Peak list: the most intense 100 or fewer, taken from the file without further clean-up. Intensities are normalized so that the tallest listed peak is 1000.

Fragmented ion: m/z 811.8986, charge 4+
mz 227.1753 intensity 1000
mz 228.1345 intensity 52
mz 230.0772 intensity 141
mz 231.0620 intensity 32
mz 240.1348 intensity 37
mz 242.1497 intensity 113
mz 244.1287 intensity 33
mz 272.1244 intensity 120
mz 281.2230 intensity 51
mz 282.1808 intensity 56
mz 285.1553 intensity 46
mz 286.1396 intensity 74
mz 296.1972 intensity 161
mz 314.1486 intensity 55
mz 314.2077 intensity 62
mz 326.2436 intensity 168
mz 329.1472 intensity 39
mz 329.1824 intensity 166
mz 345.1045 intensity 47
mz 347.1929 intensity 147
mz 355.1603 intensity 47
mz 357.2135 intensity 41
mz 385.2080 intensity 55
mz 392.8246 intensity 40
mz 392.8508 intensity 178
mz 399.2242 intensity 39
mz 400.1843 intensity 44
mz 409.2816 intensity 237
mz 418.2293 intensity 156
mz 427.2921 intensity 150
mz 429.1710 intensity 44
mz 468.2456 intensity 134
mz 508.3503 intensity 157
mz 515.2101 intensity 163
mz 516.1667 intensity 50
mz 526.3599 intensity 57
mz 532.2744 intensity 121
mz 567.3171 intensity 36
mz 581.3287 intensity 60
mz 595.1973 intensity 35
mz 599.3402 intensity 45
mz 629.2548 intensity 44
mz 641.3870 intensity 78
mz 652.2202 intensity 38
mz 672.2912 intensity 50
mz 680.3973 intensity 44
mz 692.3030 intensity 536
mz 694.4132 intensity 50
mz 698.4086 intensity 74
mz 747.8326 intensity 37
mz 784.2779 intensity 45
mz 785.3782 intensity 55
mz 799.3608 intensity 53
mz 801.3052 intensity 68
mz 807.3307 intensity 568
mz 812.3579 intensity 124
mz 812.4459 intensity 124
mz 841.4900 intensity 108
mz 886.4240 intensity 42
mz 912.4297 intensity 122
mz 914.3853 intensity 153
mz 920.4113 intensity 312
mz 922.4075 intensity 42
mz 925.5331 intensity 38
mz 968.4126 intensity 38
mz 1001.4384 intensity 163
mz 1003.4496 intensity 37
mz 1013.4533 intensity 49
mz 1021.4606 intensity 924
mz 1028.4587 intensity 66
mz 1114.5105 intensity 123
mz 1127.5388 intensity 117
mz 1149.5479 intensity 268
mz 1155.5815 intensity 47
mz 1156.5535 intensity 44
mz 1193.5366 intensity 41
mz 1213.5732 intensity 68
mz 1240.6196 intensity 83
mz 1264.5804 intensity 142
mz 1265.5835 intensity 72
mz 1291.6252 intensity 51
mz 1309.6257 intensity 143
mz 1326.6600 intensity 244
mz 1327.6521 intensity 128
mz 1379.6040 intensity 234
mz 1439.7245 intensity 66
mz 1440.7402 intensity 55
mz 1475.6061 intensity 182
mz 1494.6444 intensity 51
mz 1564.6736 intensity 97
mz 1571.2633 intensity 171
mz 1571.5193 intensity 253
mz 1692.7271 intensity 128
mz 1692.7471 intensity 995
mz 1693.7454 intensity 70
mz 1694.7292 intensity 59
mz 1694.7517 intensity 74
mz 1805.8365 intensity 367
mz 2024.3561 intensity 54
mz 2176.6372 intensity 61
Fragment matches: 347.1929 y3, 418.2293 y4, 532.2744 y5, 692.3030 y6, 807.3307 y7, 920.4113 y8, 1021.4606 y9, 1149.5479 y10, 1264.5804 y11, 1379.6040 y12, 1564.6736 y14, 1692.7471 y16, 1805.8365 y17, 227.1753 b2, 326.2436 b3, 427.2921 b4, 526.3599 b5, 641.3870 b6, 698.4086 b7, 925.5331 b9, 1155.5815 b11, 1326.6600 b13, 1439.7245 b14, 329.1824 y3-H2O, 1003.4496 y9-H2O, 409.2816 b4-H2O, 508.3503 b5-H2O, 680.3973 b7-H2O, 1309.6257 b13-NH3, 228.1345 internal LN, 230.0772 internal ND, 231.0620 internal DD, 242.1497 internal IGA, 244.1287 internal DK, 272.1244 internal VDG, 285.1553 internal GLN, 286.1396 internal DGL, 296.1972 internal LVT-H2O, 314.2077 internal LVT, 345.1045 internal NDD, 385.2080 internal VDGL, 400.1843 internal DGLN, 1265.5835 y11 M+1, 1327.6521 b13 M+1, 1440.7402 b14 M+1, 1693.7454 y16 M+1, 1694.7517 y16 M+2
Peptide candidates:
1. ILVTVDGLNDDGNLIGAANDDKTLDC(cam)NAEAK | almost certain, 99%
Elemental formula: C134H222N38O53S
Intensity explained: 69%
Observed mass: 3243.565 Da

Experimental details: The sample comes from Schistosoma mansoni. Conditions of this sample: material: esophageal fragment; time: adult, 45 days after mouse infection. Digestion: trypsin.